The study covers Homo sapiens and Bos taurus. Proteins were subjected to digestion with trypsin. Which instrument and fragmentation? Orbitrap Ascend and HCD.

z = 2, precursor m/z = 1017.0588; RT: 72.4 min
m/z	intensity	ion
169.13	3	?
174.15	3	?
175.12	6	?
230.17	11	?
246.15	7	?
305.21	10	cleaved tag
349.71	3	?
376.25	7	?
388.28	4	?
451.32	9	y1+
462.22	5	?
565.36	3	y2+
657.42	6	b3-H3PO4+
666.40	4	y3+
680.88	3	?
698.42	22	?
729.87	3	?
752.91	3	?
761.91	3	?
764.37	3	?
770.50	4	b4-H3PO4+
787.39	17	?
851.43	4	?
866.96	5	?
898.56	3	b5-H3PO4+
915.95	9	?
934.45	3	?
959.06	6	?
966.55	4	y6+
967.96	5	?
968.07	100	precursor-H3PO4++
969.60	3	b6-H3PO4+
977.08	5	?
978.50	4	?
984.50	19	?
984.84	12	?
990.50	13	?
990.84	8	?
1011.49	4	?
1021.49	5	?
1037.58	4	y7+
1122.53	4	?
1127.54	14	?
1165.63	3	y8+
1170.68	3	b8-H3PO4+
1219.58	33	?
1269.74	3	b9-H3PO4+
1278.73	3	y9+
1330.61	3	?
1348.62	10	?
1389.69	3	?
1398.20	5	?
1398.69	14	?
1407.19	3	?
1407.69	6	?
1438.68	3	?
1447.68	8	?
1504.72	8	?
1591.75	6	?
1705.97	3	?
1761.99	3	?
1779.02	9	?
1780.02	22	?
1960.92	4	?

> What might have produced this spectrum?
[Acetyl]-S[Phospho]LK[TMTpro]LQASNVTNK[TMTpro]
P(correct): 99%

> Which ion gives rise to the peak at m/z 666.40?
m/z 666.40 is labelled y3+, which refers to the last 3 residues (TNK), charge 1+.

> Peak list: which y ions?
y1, y2, y3, y6, y7, y8 and y9.

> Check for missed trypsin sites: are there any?
The sequence shows 1: after K3.

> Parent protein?
RNA-binding protein Raly (RALY, Q9UKM9, Homo sapiens), residues 2 to 13.